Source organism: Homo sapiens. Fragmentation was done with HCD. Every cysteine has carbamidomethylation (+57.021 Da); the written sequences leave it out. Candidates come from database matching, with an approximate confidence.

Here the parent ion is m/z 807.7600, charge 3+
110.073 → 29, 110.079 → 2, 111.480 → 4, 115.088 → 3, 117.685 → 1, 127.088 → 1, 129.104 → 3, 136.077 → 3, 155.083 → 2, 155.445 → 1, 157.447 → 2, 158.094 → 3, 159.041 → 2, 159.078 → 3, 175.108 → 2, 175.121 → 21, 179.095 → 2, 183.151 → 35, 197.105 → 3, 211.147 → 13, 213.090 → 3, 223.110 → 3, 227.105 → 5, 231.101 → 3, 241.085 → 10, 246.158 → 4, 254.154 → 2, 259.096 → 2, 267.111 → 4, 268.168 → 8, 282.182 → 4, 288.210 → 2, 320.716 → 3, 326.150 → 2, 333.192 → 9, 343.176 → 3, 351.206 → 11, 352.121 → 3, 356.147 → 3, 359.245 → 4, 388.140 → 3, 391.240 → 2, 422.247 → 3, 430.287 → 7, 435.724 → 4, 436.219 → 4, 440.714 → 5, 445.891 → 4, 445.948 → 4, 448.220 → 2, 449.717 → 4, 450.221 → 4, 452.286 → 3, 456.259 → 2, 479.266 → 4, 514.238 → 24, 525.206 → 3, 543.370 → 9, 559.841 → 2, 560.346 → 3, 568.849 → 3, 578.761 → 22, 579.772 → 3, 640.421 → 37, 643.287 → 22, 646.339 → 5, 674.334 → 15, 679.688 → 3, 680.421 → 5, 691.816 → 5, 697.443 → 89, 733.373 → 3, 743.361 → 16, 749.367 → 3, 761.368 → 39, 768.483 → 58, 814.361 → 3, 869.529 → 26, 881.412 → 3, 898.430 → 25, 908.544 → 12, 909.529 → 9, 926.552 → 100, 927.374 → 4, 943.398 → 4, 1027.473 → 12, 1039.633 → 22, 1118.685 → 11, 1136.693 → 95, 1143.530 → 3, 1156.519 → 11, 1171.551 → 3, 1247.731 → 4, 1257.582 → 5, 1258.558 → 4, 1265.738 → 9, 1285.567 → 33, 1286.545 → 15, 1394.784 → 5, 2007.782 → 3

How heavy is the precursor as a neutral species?
Neutral mass: 2420.258 Da; formula: (m/z − 1.00728) × 3.

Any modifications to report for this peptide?
Yes, the peptide carries oxidation on M6.

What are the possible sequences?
{"GIRISM[Oxidation]SHEEEPLGTAGPLALAR": 0.99}

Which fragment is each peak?
ion	m/z
Imm-H	110.073
GP-CO internal	127.088
GP internal	155.083
y1-NH3	158.094
GT internal	159.078
y1	175.121
PL-CO internal	183.151
PL internal	211.147
EP internal	227.105
EE-CO internal	231.101
EE-H2O internal	241.085
y2	246.158
EE internal	259.096
HE internal	267.111
PLG internal	268.168
PLA internal	282.182
y6 2+	320.716
EEP internal	356.147
y3	359.245
EEE internal	388.140
y4	430.287
y5	543.370
y12-H2O 2+	559.841
y12-H2O 2+ 13C	560.346
y12 2+	568.849
y6	640.421
y7-NH3	680.421
y7	697.443
y8	768.483
y9	869.529
y10-H2O	908.544
y10-NH3	909.529
y10	926.552
y11	1039.633
y12-H2O	1118.685
y12	1136.693
y13-H2O	1247.731
y13	1265.738
y14	1394.784

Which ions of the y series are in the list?
y1, y2, y3, y4, y5, y6, y7, y8, y9, y10, y11, y12, y13 and y14.

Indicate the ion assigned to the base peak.
The peak at m/z 926.552 comes from y10, that is, the last 10 residues (GTAGPLALAR), charge 1+.

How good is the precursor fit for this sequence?
Computed m/z 807.7567, giving +4.1 ppm error.